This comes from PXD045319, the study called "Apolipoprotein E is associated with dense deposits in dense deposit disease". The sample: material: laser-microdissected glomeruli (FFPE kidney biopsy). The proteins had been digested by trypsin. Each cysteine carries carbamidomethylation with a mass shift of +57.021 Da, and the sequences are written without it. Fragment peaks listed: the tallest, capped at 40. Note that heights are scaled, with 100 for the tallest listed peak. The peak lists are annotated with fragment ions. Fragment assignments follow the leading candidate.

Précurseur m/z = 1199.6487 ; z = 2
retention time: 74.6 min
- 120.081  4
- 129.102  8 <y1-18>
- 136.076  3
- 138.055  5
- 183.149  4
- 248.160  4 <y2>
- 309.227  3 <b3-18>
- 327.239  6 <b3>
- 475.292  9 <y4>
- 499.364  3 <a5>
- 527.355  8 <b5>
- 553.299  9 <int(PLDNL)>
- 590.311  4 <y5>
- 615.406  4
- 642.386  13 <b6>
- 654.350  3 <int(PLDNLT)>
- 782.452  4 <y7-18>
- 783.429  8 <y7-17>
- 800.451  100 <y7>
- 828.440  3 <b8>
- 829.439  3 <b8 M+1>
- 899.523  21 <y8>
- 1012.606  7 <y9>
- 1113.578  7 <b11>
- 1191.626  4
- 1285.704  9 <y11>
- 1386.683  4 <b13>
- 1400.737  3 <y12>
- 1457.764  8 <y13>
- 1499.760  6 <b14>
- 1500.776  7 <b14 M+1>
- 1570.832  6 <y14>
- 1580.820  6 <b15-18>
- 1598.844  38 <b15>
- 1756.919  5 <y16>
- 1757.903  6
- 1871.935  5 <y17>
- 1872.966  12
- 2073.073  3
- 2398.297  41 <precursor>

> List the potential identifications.
* KVVSLN(deam)GELGDSWIVPLDNLTK: 99%

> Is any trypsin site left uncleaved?
Cleavage was missed after K1, for a total of 1.